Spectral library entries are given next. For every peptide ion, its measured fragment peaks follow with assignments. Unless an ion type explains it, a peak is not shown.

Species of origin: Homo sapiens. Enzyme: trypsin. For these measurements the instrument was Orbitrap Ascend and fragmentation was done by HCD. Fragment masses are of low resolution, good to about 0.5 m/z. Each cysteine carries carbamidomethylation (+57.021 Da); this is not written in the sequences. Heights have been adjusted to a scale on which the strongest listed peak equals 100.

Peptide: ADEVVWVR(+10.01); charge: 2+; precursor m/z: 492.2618
569.40 = 100 <y4>; 668.49 = 51 <y5>; 470.38 = 45 <y3>; 797.56 = 36 <y6>; 187.06 = 29 <b2>;
316.11 = 23 <b3>; 185.16 = 18 <y1>; 284.18 = 12 <y2>; 912.56 = 11 <y7>; 779.53 = 8 <y6-H2O>;
415.16 = 7 <b4>; 266.17 = 6 <y2-H2O>; 387.24 = 4 <a4>
Match confidence: high

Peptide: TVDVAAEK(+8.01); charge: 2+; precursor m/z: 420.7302
173.13 = 100 <a2>; 640.37 = 71 <y6>; 426.24 = 21 <y4>; 355.12 = 16 <y3>; 201.11 = 15 <b2>;
525.29 = 15 <y5>; 284.15 = 14 <y2>; 155.08 = 13 <y1>; 137.09 = 11 <y1-H2O>; 266.13 = 11 <y2-H2O>;
739.54 = 8 <y7>; 316.03 = 7 <b3>; 356.20 = 4 <y3 iso1>
Match confidence: high

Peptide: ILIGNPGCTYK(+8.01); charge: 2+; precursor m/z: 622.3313
733.41 = 100 <y6>; 904.46 = 88 <y8>; 1017.52 = 86 <y9>; 199.14 = 58 <a2>; 227.11 = 49 <b2>;
847.50 = 20 <y7>; 734.24 = 16 <y6 iso1>; 367.21 = 11 <y6^2>; 419.24 = 10 <y3>; 636.29 = 9 <y5>;
1130.56 = 9 <y10>; 613.32 = 9 <precursor-H2O^2>; 579.25 = 9 <y4>; 509.20 = 8 <y9^2>; 905.44 = 7 <y8 iso1>;
300.07 = 7 <y2-H2O>
Match confidence: high

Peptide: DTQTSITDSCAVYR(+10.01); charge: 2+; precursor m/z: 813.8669
981.41 = 100 <y8>; 1282.60 = 67 <y11>; 1181.52 = 62 <y10>; 765.40 = 53 <y6>; 1094.62 = 50 <y9>;
199.03 = 49 <b2-H2O>; 697.07 = 38 <y12-H2O^2>; 518.36 = 33 <y4>; 880.43 = 20 <y7>; 1182.50 = 19 <y10 iso1>;
327.04 = 19 <b3-H2O>; 678.43 = 18 <y5>; 805.14 = 18 <precursor-H2O^2>; 185.04 = 17 <y1>; 348.30 = 16 <y2>;
189.17 = 14 <a2>; 500.33 = 14 <y4-H2O>; 446.18 = 13 <b4>
Match confidence: high

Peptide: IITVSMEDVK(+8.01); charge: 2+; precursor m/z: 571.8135
916.51 = 100 <y8>; 199.15 = 49 <a2>; 716.37 = 37 <y6>; 227.05 = 15 <b2>; 254.15 = 13 <y2>;
815.49 = 11 <y7>; 155.08 = 8 <y1>; 898.52 = 8 <y8-H2O>; 310.17 = 8 <b3-H2O>; 328.13 = 7 <b3>;
1029.53 = 7 <y9>; 506.21 = 6 <y9-H2O^2>; 369.35 = 6 <y3>; 629.38 = 5 <y5>
Match confidence: high

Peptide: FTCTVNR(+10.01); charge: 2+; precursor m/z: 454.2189
659.34 = 100 <y5>; 499.29 = 48 <y4>; 760.43 = 45 <y6>; 221.15 = 28 <a2>; 445.31 = 25 <precursor-H2O^2>;
398.19 = 17 <y3>; 299.17 = 16 <y2>; 185.10 = 15 <y1>; 249.10 = 10 <b2>; 231.10 = 7 <b2-H2O>;
641.37 = 7 <y5-H2O>; 281.11 = 6 <y2-H2O>
Match confidence: high